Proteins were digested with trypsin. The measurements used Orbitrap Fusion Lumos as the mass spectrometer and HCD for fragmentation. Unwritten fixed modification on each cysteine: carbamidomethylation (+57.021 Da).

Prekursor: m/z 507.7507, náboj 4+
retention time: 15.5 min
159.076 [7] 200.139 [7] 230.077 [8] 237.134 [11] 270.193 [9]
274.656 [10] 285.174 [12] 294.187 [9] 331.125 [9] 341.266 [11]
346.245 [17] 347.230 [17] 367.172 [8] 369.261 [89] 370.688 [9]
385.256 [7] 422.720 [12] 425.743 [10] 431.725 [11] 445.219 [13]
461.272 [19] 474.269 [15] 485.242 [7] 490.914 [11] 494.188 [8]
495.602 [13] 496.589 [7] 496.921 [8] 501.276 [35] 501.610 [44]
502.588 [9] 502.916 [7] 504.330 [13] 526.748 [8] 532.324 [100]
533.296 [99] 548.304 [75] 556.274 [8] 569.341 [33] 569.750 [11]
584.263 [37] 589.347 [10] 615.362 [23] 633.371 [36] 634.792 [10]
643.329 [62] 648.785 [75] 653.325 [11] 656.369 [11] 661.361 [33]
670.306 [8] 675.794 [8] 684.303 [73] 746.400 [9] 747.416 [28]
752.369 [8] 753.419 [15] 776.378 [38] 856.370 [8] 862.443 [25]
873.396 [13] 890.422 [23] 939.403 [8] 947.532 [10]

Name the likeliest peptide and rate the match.
1) SAAHASLNHYDEALSDAKK	99%

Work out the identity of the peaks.
548.304 is y5, 648.785 is b12 2+, 684.303 is b13 2+, 584.263 is b11 2+, 461.272 is y4, 346.245 is y3, 445.219 is b9 2+, 422.720 is y8-NH3 2+, 274.656 is y5 2+, 675.794 is b13-NH3 2+, 752.369 is b8, 526.748 is b10 2+, 367.172 is b4, 159.076 is b2
Likely co-fragmented peptide: RLVYTNDQGETVK (3+, m/z 508.27): 270.193 is b2, 347.230 is y3, 369.261 is b3, 532.324 is b4, 533.296 is y5, 633.371 is b5, 747.416 is b6, 776.378 is y7, 862.443 is b7, 890.422 is y8